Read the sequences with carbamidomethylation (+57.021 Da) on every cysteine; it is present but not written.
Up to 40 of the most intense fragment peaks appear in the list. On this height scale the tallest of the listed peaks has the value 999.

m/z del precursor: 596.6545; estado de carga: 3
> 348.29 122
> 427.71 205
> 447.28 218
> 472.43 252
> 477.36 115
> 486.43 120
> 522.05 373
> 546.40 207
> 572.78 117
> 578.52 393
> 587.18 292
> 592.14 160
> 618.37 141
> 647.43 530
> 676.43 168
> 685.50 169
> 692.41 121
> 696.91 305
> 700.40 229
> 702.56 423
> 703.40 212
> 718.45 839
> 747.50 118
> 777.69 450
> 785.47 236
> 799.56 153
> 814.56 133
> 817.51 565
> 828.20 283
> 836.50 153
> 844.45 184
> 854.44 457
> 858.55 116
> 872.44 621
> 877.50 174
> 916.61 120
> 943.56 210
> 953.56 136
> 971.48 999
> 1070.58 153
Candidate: VERVDGESVVATVVSGGK
Estimated probability: 99%
Other possibilities: none
Molecular formula: C75H130N22O28
Calculated mass: 1786.9425 Da
Error: -0.5 ppm
Precursor neutral mass: 1786.942 Da
Stretches of unproven order: V1-R3, V4-E7, S15-K18
Assignments: 348.29 y4 | 447.28 y5 | 477.36 b9-H2O++ | 486.43 b9++ | 546.40 y6 | 647.43 y7 | 700.40 y8-H2O | 702.56 y15++ | 718.45 y8 | 785.47 b7 | 817.51 y9 | 844.45 a8 | 854.44 b8-H2O | 872.44 b8 | 916.61 y10 | 971.48 b9 | 1070.58 b10

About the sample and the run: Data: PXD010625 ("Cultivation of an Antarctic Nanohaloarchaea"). Conditions of this sample: run type: fraction series; organism: Candidatus Nanohaloarchaeum antarcticus with Halorubrum lacusprofundi (enrichment co-culture); material: cells (whole cell protein extract); extract: SDS-PAGE gel slice, in-gel trypsin digest; fraction: gel slice 95-175 kDa. The proteins were cleaved with trypsin. Data acquired on Orbitrap Fusion Lumos. Fragment tolerance: 0.5 m/z.